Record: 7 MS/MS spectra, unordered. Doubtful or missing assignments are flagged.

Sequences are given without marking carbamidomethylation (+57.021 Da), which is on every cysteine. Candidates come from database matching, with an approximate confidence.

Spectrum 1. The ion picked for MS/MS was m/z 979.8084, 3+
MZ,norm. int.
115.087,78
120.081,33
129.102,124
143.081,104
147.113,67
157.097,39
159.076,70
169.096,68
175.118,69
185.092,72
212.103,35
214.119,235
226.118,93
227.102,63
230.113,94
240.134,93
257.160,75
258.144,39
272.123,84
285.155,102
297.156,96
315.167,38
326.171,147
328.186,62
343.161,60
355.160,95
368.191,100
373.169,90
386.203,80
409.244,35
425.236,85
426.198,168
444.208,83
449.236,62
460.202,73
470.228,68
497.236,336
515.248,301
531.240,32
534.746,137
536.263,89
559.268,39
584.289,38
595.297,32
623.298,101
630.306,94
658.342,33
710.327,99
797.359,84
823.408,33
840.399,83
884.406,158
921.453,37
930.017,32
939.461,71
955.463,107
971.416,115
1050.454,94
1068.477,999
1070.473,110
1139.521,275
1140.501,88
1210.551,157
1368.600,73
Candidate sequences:
1. AAAATEPEVVSTGVDAVSAAAPSSSSSSSSQK via the M+1 peak, 99%
Matched intensity: 79%
Species: Neurospora crassa
Identified fragments: 1068.477 = y11, 497.236 = b6-H2O, 515.248 = b6, 1139.521 = y12, 214.119 = b3, 884.406 = y9, 1210.551 = y13, 326.171 = internal-PEV, 534.746 = y11²⁺, 129.102 = y1-H2O, 971.416 = y10, 143.081 = b2, 285.155 = b4, 623.298 = y6, 368.191 = b5-H2O, 710.327 = y7, 1050.454 = y11-H2O, 230.113 = internal-SAA, 240.134 = internal-AAP, 373.169 = internal-AATE, 536.263 = y5, 425.236 = internal-PEVV, 797.359 = y8, 272.123 = internal-GVD, 840.399 = b9, 386.203 = b5, 115.087 = a2, 257.160 = y2-H2O, 1368.600 = y15, 185.092 = internal-PS, 939.461 = b10, 159.076 = internal-TG, 169.096 = internal-AP, 147.113 = y1, 227.102 = internal-EP, 449.236 = y4, 328.186 = internal-EVV, 343.161 = internal-GVDA, 258.144 = y2-NH3, 157.097 = internal-GV, 315.167 = internal-AAAT, 921.453 = b10-H2O, 212.103 = internal-SAA-H2O

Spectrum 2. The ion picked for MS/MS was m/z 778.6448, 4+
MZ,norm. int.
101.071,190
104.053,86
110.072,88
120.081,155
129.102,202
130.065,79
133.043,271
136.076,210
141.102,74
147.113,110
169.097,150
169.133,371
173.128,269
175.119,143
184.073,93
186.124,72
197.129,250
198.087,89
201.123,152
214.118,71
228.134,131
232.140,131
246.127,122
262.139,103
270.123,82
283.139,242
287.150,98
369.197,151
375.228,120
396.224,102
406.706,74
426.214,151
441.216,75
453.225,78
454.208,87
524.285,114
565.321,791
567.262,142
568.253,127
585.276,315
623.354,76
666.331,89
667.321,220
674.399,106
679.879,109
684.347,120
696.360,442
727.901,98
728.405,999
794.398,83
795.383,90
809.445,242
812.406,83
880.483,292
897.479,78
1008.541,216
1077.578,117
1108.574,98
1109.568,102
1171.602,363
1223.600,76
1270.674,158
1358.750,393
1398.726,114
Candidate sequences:
1. QWGVNVQCLSGSPANLQVYQAIMPVHGR via the M+2 peak, 99%
Matched intensity: 68%
Species: Neurospora crassa
Identified fragments: 565.321 = y5, 696.360 = y6, 169.133 = internal-PV-CO, 1171.602 = y10, 585.276 = b5, 880.483 = y8, 133.043 = immonium C(cam), 173.128 = internal-LS-CO, 197.129 = internal-PV, 809.445 = y7, 283.139 = internal-PAN, 667.321 = b6-NH3, 1008.541 = y9, 136.076 = immonium Y, 101.071 = a1, 1270.674 = y11, 201.123 = internal-LS, 369.197 = y3, 169.097 = internal-PA, 175.119 = y1, 567.262 = b5-H2O, 232.140 = y2, 228.134 = internal-VQ, 568.253 = b5-NH3, 684.347 = b6, 1398.726 = y12, 524.285 = internal-PANLQ, 396.224 = internal-PANL, 287.150 = a2, 795.383 = b7-NH3, 666.331 = b6-H2O, 110.072 = immonium H, 454.208 = b4-NH3, 104.053 = immonium M, 812.406 = b7, 794.398 = b7-H2O, 453.225 = b4-H2O, 897.479 = y16²⁺, 623.354 = internal-PANLQV, 141.102 = internal-PA-CO, 186.124 = internal-VN-CO, 214.118 = internal-VN

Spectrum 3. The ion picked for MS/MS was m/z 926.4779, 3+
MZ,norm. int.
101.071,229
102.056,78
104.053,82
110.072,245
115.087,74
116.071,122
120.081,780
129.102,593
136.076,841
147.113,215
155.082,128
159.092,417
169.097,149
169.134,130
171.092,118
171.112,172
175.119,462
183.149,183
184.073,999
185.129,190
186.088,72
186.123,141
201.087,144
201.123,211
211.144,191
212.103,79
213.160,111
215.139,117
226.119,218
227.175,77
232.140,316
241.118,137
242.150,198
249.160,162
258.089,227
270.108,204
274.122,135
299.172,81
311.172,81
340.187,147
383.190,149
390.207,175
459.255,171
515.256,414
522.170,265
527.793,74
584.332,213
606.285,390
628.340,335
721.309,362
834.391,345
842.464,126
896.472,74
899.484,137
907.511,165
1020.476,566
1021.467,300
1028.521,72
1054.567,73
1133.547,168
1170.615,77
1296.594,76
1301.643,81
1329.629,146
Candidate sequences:
1. FLRLPQNGQLIAEYIWIDSEGGTR via the M+1 peak, 90%
Matched intensity: 38%
Species: Neurospora crassa
Identified fragments: 136.076 = immonium Y, 120.081 = immonium F, 1020.476 = y9, 175.119 = y1, 159.092 = immonium W, 606.285 = y6, 721.309 = y7, 834.391 = y8, 101.071 = immonium Q, 584.332 = b10²⁺, 390.207 = y4, 1133.547 = y10, 299.172 = internal-GQL, 1301.643 = b23²⁺, 102.056 = immonium E, 1296.594 = y11, 527.793 = b9²⁺, 1054.567 = b9

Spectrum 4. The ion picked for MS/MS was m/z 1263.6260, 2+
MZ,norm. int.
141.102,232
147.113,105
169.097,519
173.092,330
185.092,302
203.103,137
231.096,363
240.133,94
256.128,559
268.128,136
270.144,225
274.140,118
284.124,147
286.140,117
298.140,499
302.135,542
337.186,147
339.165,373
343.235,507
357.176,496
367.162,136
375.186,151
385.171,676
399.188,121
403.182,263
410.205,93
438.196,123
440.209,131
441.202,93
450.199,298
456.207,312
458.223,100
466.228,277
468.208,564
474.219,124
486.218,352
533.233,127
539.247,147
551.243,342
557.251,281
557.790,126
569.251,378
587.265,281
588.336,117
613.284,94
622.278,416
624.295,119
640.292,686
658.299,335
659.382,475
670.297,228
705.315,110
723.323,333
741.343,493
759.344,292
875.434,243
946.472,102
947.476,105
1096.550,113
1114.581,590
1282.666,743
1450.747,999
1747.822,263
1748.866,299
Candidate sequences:
1. TEATTTATPAEPAPAPAATDASGTPVK via the M+2 peak, 90%
Matched intensity: 60%
Species: Neurospora crassa
Identified fragments: 1450.747 = y16, 1282.666 = y14, 385.171 = b4-H2O, 1114.581 = y12, 256.128 = internal-GTP, 302.135 = b3, 169.097 = internal-PA, 343.235 = y3, 298.140 = internal-PAE, 659.382 = y7, 231.096 = b2, 486.218 = b5-H2O, 658.299 = b7-H2O, 173.092 = internal-AT, 456.207 = internal-PAATD, 759.344 = b8-H2O, 587.265 = b6-H2O, 466.228 = internal-PAEPA, 403.182 = b4, 875.434 = y9, 141.102 = internal-PA-CO, 270.144 = internal-ATP, 375.186 = a4, 284.124 = b3-H2O, 337.186 = internal-PAPA, 203.103 = a2, 399.188 = internal-TPAE, 274.140 = a3, 588.336 = y6, 1096.550 = y12-H2O, 947.476 = y10 isotope, 147.113 = y1, 946.472 = y10, 240.133 = internal-APA

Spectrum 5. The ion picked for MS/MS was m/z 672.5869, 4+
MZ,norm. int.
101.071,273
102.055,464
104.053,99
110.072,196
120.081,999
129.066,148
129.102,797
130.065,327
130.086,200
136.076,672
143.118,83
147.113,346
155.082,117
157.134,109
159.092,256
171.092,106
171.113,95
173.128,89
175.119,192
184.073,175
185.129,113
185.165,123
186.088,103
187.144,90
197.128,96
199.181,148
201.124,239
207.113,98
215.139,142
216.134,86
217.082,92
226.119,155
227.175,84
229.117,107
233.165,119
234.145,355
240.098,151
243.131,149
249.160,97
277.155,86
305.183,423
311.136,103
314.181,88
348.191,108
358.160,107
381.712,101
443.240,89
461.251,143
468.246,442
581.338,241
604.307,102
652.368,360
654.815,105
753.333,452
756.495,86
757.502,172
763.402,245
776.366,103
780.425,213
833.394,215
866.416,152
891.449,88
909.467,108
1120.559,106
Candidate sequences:
1. ANKFE[+14.0157]GDKEQFLEDLEQALYASK, 80%
2. ANKFEGD[+14.0157]KEQFLEDLEQALYASK, 5%
3. anything else, 15%
The fragments leave the site open.
Species: Neurospora crassa
Identified fragments, assuming the first: 120.081 = immonium F, 129.102 = y1-H2O, 136.076 = immonium Y, 102.055 = immonium E, 468.246 = y4, 305.183 = y3, 652.368 = y6, 234.145 = y2, 147.113 = y1, 101.071 = immonium Q, 763.402 = y7-NH3, 201.124 = internal-DL-CO, 833.394 = b14²⁺, 780.425 = y7, 130.086 = y1-NH3, 461.251 = b4, 185.129 = internal-AL, 157.134 = internal-AL-CO, 348.191 = internal-ALY, 909.467 = y8, 358.160 = internal-LED, 229.117 = internal-DL, 1120.559 = y10-NH3, 654.815 = b11²⁺, 186.088 = b2, 776.366 = b7, 604.307 = b5, 381.712 = y7-H2O²⁺, 249.160 = internal-LY-CO, 443.240 = b4-H2O, 314.181 = b3, 891.449 = y8-H2O, 216.134 = y2-H2O, 277.155 = internal-LY

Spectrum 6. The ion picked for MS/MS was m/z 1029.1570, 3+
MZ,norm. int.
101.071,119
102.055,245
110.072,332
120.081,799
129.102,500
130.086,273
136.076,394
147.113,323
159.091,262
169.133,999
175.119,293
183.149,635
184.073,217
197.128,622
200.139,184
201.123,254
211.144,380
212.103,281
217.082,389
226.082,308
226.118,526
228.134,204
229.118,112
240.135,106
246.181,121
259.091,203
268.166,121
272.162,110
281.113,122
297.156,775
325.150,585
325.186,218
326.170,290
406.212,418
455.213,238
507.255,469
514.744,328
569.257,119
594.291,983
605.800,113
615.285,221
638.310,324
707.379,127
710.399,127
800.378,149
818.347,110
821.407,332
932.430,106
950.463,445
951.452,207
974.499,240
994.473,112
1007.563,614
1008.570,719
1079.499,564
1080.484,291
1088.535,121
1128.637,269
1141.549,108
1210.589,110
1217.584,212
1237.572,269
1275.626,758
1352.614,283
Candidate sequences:
1. AN[-17.0265]GVPLFSSHMIDLSEEPVEENISTCVK, 40%
2. anything else, 60%
Identified fragments: 594.291 = y5, 120.081 = immonium F, 297.156 = a4, 1275.626 = y11, 325.150 = b4, 1079.499 = y9, 129.102 = y1-H2O, 507.255 = y4, 950.463 = y8, 406.212 = y3, 821.407 = y7, 110.072 = immonium H, 638.310 = y11²⁺, 147.113 = y1, 226.082 = b3, 326.170 = internal-EPV, 1352.614 = b13, 130.086 = y1-NH3, 1237.572 = b23-H2O²⁺, 102.055 = immonium E, 455.213 = internal-EEPV, 707.379 = y6, 246.181 = y2, 569.257 = internal-PVEEN

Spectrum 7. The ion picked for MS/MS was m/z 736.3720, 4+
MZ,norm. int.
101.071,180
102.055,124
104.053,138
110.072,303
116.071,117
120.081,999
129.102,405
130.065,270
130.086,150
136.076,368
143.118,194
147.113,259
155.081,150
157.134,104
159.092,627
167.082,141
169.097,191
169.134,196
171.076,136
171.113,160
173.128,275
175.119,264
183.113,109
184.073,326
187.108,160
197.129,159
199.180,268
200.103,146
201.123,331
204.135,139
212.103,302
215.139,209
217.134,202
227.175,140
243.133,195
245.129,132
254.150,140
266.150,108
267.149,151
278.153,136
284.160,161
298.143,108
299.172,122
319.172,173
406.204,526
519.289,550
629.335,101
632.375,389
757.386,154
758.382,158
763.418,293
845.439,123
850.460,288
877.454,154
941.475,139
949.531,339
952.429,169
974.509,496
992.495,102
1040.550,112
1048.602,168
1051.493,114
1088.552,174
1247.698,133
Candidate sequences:
1. GTLEGHNGWVTSLATSLENPNMLLSGSR via the M+1 peak, 90%
Matched intensity: 33%
Species: Neurospora crassa
Identified fragments: 159.092 = immonium W, 519.289 = y5, 406.204 = y4, 974.509 = y9, 632.375 = y6, 110.072 = immonium H, 763.418 = y7, 175.119 = y1, 1088.552 = y10, 319.172 = y3, 952.429 = b9, 877.454 = y8, 254.150 = b3-H2O, 104.053 = immonium M, 102.055 = immonium E, 1051.493 = b10, 298.143 = b6²⁺

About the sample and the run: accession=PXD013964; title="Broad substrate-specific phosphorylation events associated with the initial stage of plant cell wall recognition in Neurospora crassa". The sample is from Neurospora crassa. Recorded for this sample: strain: FGSC 2489; genotype: wild type; medium: Vogel's salts, pre-grown on 2% sucrose; treatment: glucomannodextrins; dose: 2 mM; time: 2 minute. Proteolysis was carried out with trypsin. Note that the instrument was Q Exactive.